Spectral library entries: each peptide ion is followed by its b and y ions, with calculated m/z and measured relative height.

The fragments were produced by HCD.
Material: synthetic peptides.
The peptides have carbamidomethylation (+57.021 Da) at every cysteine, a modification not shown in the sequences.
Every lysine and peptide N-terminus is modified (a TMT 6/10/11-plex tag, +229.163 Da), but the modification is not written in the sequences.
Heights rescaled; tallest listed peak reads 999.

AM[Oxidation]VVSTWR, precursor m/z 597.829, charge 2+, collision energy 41
1) 175.119 / 999 (y1)
2) 301.207 / 480 (b1)
3) 361.198 / 220 (y2)
4) 448.243 / 160 (b2)
5) 462.246 / 170 (y3)
6) 547.311 / 160 (b3)
7) 549.278 / 130 (y4)
8) 646.380 / 70 (b4)
9) 648.346 / 160 (y5)
10) 733.412 / 80 (b5)
11) 747.415 / 230 (y6)
12) 834.459 / 20 (b6)
13) 1020.539 / 10 (b7)

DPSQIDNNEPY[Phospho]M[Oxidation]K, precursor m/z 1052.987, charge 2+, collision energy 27
1) 345.197 / 999 (b1)
2) 376.276 / 170 (y1)
3) 523.311 / 50 (y2)
4) 529.282 / 60 (b3)
5) 657.341 / 110 (b4)
6) 766.341 / 20 (y3)
7) 770.425 / 160 (b5)
8) 863.394 / 480 (y4)
9) 880.892 / 210 (y12^2)
10) 885.452 / 549 (b6)
11) 992.436 / 40 (y5)
12) 999.494 / 100 (b7)
13) 1106.479 / 60 (y6)
14) 1113.537 / 90 (b8)
15) 1220.522 / 280 (y7)
16) 1242.580 / 370 (b9)
17) 1335.549 / 90 (y8)
18) 1448.633 / 20 (y9)
19) 1729.698 / 30 (b12)
20) 1760.776 / 170 (y12)

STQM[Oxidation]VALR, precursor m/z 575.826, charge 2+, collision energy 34
1) 175.119 / 999 (y1)
2) 288.203 / 80 (y2)
3) 317.202 / 180 (b1)
4) 359.240 / 70 (y3)
5) 418.250 / 70 (b2)
6) 458.309 / 100 (y4)
7) 546.308 / 230 (b3)
8) 605.344 / 30 (y5)
9) 693.344 / 230 (b4)
10) 733.403 / 40 (y6)
11) 792.412 / 150 (b5)
12) 834.450 / 80 (y7)
13) 863.449 / 280 (b6)
14) 976.534 / 160 (b7)

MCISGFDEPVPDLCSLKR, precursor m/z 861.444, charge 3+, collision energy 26
1) 175.119 / 90 (y1)
2) 361.211 / 70 (b1)
3) 446.765 / 30 (y5^2)
4) 503.307 / 999 (y6^2)
5) 521.241 / 50 (b2)
6) 609.347 / 509 (y8^2)
7) 634.325 / 100 (b3)
8) 707.408 / 649 (y10^2)
9) 721.357 / 70 (b4)
10) 771.929 / 799 (y11^2)
11) 778.379 / 60 (b5)
12) 925.447 / 60 (b6)
13) 931.488 / 70 (y14^2)
14) 975.004 / 80 (y15^2)
15) 1040.474 / 380 (b7)
16) 1111.561 / 90 (y17^2)
17) 1169.517 / 250 (b8)
18) 1217.687 / 170 (y8)
19) 1365.638 / 80 (b10)
20) 1413.809 / 40 (y10)

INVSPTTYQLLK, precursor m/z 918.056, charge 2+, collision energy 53
1) 343.254 / 819 (b1)
2) 376.276 / 290 (y1)
3) 457.297 / 999 (b2)
4) 489.360 / 100 (y2)
5) 556.366 / 200 (b3)
6) 602.444 / 30 (y3)
7) 643.398 / 160 (b4)
8) 841.498 / 20 (b6)

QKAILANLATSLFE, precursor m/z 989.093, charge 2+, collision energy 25
1) 295.129 / 135 (y2)
2) 495.245 / 38 (y4)
3) 596.293 / 77 (y5)
4) 599.390 / 77 (b7^2)
5) 655.932 / 269 (b8^2)
6) 667.330 / 38 (y6)
7) 691.450 / 480 (b9^2)
8) 741.974 / 749 (b10^2)
9) 785.490 / 768 (b11^2)
10) 786.524 / 38 (b3)
11) 842.032 / 999 (b12^2)
12) 894.457 / 19 (y8)
13) 899.608 / 77 (b4)
14) 915.566 / 999 (b13^2)
15) 965.494 / 19 (y9)
16) 1012.692 / 58 (b5)
17) 1083.729 / 58 (b6)
18) 1197.772 / 38 (b7)
19) 1310.856 / 58 (b8)
20) 1381.893 / 77 (b9)
21) 1482.941 / 19 (b10)

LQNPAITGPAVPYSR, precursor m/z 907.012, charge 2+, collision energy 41
1) 175.119 / 340 (y1)
2) 262.151 / 70 (y2)
3) 343.254 / 999 (b1)
4) 425.214 / 20 (y3)
5) 471.313 / 919 (b2)
6) 522.267 / 659 (y4)
7) 585.356 / 899 (b3)
8) 621.336 / 120 (y5)
9) 682.409 / 170 (b4)
10) 692.373 / 60 (y6)
11) 753.446 / 609 (b5)
12) 789.425 / 200 (y7)
13) 846.447 / 310 (y8)
14) 866.530 / 300 (b6)
15) 947.495 / 450 (y9)
16) 967.577 / 140 (b7)
17) 1024.599 / 210 (b8)
18) 1060.579 / 150 (y10)
19) 1131.616 / 130 (y11)
20) 1192.689 / 90 (b10)
21) 1228.668 / 809 (y12)
22) 1291.757 / 60 (b11)
23) 1342.711 / 250 (y13)
24) 1470.770 / 170 (y14)

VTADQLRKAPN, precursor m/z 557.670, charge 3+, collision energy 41
1) 133.061 / 20 (y1)
2) 329.239 / 390 (b1)
3) 407.758 / 60 (y5^2)
4) 430.286 / 180 (b2)
5) 464.301 / 80 (y6^2)
6) 501.323 / 160 (b3)
7) 528.330 / 999 (y7^2)
8) 585.843 / 80 (y8^2)
9) 616.350 / 849 (b4)
10) 621.362 / 120 (y9^2)
11) 658.409 / 20 (y4)
12) 671.886 / 380 (y10^2)
13) 744.409 / 230 (b5)
14) 814.510 / 70 (y5)
15) 857.493 / 90 (b6)
16) 927.594 / 20 (y6)
17) 1055.652 / 30 (y7)
18) 1170.679 / 30 (y8)
19) 1241.716 / 20 (y9)
20) 1342.764 / 30 (y10)

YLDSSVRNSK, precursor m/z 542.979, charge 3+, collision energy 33
1) 376.276 / 90 (y1)
2) 393.234 / 30 (b1)
3) 463.308 / 80 (y2)
4) 503.796 / 999 (y7^2)
5) 506.318 / 40 (b2)
6) 525.793 / 80 (b7^2)
7) 577.351 / 120 (y3)
8) 617.851 / 50 (y9^2)
9) 621.345 / 420 (b3)
10) 708.377 / 30 (b4)
11) 795.409 / 90 (b5)
12) 894.477 / 30 (b6)